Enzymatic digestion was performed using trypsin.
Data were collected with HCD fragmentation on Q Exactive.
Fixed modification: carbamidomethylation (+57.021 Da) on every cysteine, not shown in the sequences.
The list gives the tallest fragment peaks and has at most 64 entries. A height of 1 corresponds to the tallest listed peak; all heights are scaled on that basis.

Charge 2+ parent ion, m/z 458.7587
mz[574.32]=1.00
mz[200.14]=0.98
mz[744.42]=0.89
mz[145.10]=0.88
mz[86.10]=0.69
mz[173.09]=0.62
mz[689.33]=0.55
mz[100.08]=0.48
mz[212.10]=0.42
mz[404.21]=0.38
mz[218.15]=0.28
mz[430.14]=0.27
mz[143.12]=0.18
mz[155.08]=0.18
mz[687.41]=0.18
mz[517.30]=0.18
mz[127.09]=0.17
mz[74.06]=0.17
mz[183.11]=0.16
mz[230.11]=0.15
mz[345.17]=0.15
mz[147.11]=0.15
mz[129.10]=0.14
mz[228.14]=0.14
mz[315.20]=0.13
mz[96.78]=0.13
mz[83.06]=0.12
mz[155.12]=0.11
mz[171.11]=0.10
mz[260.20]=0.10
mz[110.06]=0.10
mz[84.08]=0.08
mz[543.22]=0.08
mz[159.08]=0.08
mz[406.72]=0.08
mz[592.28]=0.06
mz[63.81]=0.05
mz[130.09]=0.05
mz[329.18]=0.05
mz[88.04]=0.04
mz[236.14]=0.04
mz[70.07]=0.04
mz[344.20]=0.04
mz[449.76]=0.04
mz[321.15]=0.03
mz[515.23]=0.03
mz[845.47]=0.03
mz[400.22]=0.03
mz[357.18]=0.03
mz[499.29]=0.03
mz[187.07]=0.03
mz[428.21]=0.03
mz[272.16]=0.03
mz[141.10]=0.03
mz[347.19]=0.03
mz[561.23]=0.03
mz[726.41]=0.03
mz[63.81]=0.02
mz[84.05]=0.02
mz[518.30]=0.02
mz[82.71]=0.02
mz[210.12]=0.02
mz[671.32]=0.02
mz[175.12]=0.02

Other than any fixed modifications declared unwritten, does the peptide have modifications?
None to report.

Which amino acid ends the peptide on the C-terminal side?
Lysine, symbol K.

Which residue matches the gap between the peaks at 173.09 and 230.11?
The peaks are 57.02 apart, matching glycine (G) with residue mass 57.02.

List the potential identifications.
ATGLGLGEAK (near certain)

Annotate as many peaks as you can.
imm T at 74.06; imm K-NH3 at 84.08; imm L/I at 86.10; y1-H2O at 129.10; y1-NH3 at 130.09; int. GL-CO at 143.12; a2 at 145.10; y1 at 147.11; b2-H2O at 155.08; int. TG at 159.08; int. GL at 171.11; b2 at 173.09; int. GE at 187.07; y2-H2O at 200.14; b3-H2O at 212.10; y2 at 218.15; int. GLG at 228.14; b3 at 230.11; int. TGL at 272.16; y3-H2O at 329.18; y7^2 at 344.20; y3 at 347.19; int. GLGE at 357.18; b5 at 400.22; y4 at 404.21; p-H2O^2 at 449.76; y5-H2O at 499.29; y5 at 517.30; y6 at 574.32; y7 at 687.41; y8-H2O at 726.41; y8 at 744.42; y9 at 845.47

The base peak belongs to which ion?
It is y6 at m/z 574.32: the last 6 residues (GLGEAK), charge 1+.

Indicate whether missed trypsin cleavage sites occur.
None.

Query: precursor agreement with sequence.
Since the calculated m/z is 458.7585, the error works out to +0.3 ppm.

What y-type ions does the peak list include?
y1, y2, y3, y4, y5, y6, y7, y8 and y9.